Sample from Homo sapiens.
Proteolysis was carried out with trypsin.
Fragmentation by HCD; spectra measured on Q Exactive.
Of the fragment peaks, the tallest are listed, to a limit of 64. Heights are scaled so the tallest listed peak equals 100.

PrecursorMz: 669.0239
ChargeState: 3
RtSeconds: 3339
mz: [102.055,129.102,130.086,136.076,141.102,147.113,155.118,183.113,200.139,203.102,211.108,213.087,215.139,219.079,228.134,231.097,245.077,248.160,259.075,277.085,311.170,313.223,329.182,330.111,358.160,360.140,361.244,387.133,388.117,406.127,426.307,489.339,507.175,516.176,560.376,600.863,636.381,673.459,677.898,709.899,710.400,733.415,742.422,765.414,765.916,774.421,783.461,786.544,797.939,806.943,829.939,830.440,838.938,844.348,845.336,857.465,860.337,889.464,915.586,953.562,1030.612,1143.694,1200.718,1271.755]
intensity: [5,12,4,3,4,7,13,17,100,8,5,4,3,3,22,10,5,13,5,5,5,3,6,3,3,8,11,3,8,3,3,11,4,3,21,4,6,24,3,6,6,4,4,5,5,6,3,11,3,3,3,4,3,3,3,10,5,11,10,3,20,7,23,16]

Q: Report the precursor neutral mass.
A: The expression (m/z − 1.00728) × 3 evaluates to 2004.050 Da.

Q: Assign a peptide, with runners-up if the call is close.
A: NLTEEM(+15.99)AGLDEIIAKLTK
How sure: 99%

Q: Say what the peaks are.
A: 147.11 y(1) | 248.16 y(2) | 361.24 y(3) | 489.34 y(4) | 560.38 y(5) | 673.46 y(6) | 786.54 y(7) | 915.59 y(8) | 1030.61 y(9) | 1143.69 y(10) | 1200.72 y(11) | 600.86 y(11)^2 | 1271.76 y(12) | 636.38 y(12)^2 | 709.90 y(13)^2 | 774.42 y(14)^2 | 838.94 y(15)^2 | 889.46 y(16)^2 | 228.13 b(2) | 329.18 b(3) | 129.10 y(1)-H2O | 130.09 y(1)-NH3 | 677.90 y(13)-CH4SO^2 | 742.42 y(14)-CH4SO^2 | 765.41 y(14)-H2O^2 | 806.94 y(15)-CH4SO^2 | 829.94 y(15)-H2O^2 | 857.47 y(16)-CH4SO^2 | 211.11 b(2)-NH3 | 311.17 b(3)-H2O | 844.35 b(8)-H2O | 845.34 b(8)-NH3 | 200.14 a(2) | 203.10 TE-CO internal | 213.09 TE-H2O internal | 215.14 LT internal | 219.08 M(+15.99)A internal | 231.10 TE internal | 245.08 DE internal | 259.08 EM(+15.99)-H2O internal | 277.09 EM(+15.99) internal | 313.22 IAK internal | 358.16 LDE internal | 360.14 TEE internal | 388.12 EEM(+15.99)-H2O internal | 406.13 EEM(+15.99) internal | 426.31 IIAK internal | 507.18 TEEM(+15.99) internal | 102.06 immonium E | 710.40 y(13)^2 13C | 765.92 y(14)-H2O^2 13C | 830.44 y(15)-H2O^2 13C